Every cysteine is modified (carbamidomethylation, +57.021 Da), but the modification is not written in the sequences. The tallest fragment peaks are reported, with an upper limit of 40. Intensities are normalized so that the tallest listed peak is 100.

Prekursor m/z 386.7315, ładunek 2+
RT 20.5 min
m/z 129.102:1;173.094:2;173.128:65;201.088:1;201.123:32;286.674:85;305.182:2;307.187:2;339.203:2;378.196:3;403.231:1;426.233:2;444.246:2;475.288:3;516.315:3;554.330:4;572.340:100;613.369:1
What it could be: {"TVPGIASK": 0.90}
Modified residues: none | Formula: C34H61N9O11 | Calculated monoisotopic mass: 771.4491 Da | Mass error: -0.8 ppm | Neutral mass: 771.448 Da | Order taken from the database: T1-V2, G4-I5, A6-K8
Ions assigned: y_1-H2O = 129.102, a_2 = 173.128, b_2 = 201.123, y_6++ = 286.674, y_3 = 305.182, internal-PGIA = 339.203, internal-PGIAS = 426.233, y_5 = 475.288, y_6-H2O = 554.330, y_6 = 572.340

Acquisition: Experimental condition: run type: standard. How were the ions fragmented? By HCD. Source: synthetic peptides.